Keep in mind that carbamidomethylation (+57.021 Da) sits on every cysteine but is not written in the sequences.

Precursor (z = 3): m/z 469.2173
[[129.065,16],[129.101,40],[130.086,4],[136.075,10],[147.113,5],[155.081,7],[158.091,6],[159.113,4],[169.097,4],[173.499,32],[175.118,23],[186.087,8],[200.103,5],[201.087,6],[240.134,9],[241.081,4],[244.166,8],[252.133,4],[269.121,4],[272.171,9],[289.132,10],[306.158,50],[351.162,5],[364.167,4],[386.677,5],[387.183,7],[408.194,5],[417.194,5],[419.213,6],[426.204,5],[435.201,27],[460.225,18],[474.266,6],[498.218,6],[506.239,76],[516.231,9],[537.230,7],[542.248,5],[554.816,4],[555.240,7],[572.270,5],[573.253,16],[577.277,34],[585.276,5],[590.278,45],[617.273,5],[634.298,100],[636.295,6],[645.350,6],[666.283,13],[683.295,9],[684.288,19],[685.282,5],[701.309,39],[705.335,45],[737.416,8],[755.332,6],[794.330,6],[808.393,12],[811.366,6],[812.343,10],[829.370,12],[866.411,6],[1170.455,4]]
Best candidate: KEEEGQAGAAEMR
Confidence: confident, 99%
Modifications: none; Error: -0.2 ppm; Share of listed intensity explained: 65%; Backbone bonds with an ion: 10 of 12; Protein match: CDK5 regulatory subunit-associated protein 3 (Cdk5rap3, Q99LM2); Location: 146-158; Measured neutral mass: 1404.630 Da; Order not shown by the fragments: K1-E3
Annotation:
y1: 175.118
y2: 306.158
y3: 435.201
y4: 506.239
y5: 577.277
y6: 634.298
y7: 705.335
b3: 387.183
b4: 516.231
b5: 573.253
b6: 701.309
b6^2+: 351.162
b7^2+: 386.677
b8: 829.370
y1-NH3: 158.091
y2-NH3: 289.132
y3-H2O: 417.194
y6-NH3: 617.273
y8-H2O^2+: 408.194
b2-H2O: 240.134
b4-H2O: 498.218
b5-H2O: 555.240
b6-H2O: 683.295
b6-NH3: 684.288
b8-H2O: 811.366
b8-NH3: 812.343
AG internal: 129.065
GQ internal: 186.087
QA internal: 200.103
AE internal: 201.087

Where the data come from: The sample was obtained from Mus musculus. Proteins were cut into peptides with trypsin. Setup: Orbitrap Fusion Lumos, HCD.